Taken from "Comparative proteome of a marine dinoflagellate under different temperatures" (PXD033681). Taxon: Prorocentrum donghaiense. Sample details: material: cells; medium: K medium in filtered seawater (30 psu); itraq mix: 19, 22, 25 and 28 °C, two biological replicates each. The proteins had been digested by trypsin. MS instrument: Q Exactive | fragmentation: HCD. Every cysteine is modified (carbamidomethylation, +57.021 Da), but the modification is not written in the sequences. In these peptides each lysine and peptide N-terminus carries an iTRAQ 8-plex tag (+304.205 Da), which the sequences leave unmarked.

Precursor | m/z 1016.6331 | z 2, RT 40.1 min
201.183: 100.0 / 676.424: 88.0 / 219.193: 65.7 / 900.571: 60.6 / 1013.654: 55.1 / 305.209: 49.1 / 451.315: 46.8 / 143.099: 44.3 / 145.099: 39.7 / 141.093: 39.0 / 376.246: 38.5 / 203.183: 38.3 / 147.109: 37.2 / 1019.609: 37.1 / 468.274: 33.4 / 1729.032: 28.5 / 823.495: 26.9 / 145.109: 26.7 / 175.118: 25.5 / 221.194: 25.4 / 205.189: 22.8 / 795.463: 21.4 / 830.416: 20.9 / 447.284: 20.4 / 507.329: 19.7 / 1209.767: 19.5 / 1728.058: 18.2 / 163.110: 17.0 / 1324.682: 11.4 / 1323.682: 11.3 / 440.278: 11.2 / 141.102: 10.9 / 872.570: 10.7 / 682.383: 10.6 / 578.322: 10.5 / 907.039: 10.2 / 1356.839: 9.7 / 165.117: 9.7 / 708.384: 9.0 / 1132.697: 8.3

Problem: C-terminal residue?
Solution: The residue is lysine (K).

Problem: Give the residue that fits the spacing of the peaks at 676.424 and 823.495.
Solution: A gap of 147.071 fits phenylalanine (F), residue mass 147.068.

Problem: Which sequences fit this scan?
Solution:
  YKLPVFPQK	0.99

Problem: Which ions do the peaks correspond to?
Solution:
m/z 305.209: tag ion
m/z 440.278: a1
m/z 451.315: y1
m/z 468.274: b1
m/z 676.424: y3
m/z 823.495: y4
m/z 872.570: a2
m/z 900.571: b2
m/z 1013.654: b3
m/z 1019.609: y6
m/z 1132.697: y7
m/z 1209.767: b5
m/z 1356.839: b6